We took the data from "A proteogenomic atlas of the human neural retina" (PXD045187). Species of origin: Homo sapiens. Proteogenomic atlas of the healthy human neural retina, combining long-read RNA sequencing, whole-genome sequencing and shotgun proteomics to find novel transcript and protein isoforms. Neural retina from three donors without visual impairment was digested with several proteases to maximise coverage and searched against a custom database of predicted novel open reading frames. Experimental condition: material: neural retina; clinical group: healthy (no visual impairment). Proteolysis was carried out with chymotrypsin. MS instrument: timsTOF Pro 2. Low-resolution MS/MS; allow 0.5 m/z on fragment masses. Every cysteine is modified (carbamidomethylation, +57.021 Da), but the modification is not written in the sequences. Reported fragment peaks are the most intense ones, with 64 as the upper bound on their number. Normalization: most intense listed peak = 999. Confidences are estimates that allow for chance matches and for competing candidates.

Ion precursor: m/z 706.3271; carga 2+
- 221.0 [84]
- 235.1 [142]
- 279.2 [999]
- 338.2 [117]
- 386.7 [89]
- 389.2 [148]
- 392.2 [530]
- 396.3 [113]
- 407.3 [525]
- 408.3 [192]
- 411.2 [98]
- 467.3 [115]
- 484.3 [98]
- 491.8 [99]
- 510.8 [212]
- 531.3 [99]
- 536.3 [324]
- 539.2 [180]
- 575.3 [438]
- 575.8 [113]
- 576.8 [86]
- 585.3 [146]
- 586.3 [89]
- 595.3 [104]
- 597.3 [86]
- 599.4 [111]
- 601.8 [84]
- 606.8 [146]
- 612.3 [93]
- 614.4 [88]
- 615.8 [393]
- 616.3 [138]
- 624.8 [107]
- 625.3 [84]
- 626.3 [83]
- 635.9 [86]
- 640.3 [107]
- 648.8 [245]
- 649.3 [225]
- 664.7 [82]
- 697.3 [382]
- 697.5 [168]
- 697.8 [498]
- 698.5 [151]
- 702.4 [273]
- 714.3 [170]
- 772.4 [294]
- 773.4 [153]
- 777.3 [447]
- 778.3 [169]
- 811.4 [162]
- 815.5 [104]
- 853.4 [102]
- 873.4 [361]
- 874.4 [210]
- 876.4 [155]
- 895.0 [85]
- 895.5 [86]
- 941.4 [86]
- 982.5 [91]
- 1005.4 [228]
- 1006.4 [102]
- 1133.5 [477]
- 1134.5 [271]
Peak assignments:
| m/z | ion |
|---|---|
| 235.1 | a2 |
| 279.2 | y2 |
| 386.7 | y6^2 |
| 389.2 | y3-18 or b6^2 |
| 392.2 | b3 |
| 407.3 | y3 |
| 408.3 | y3+i |
| 510.8 | y8^2 |
| 536.3 | y4 |
| 539.2 | b4 |
| 575.3 | y9^2 |
| 612.3 | a5 |
| 615.8 | b10^2 |
| 640.3 | b5 |
| 648.8 | y10^2 |
| 697.3 | precursor-18^2 |
| 772.4 | y6 |
| 773.4 | y6+i |
| 777.3 | b6 |
| 778.3 | b6+i |
| 873.4 | y7 |
| 874.4 | y7+i |
| 876.4 | b7 |
| 1005.4 | b8 |
| 1006.4 | b8+i |
| 1133.5 | b9 |
| 1134.5 | b9+i |
Putative peptide: DFEFTHVEKPY - high, 99%
Molecular formula: C67H90N14O20 | Share of listed intensity explained: 63% | Protein: Vacuolar protein sorting-associated protein 26B (VPS26B, Q4G0F5) | Protein positions: 106-116 | Neutral mass: 1410.640 Da | Order not shown by the fragments: none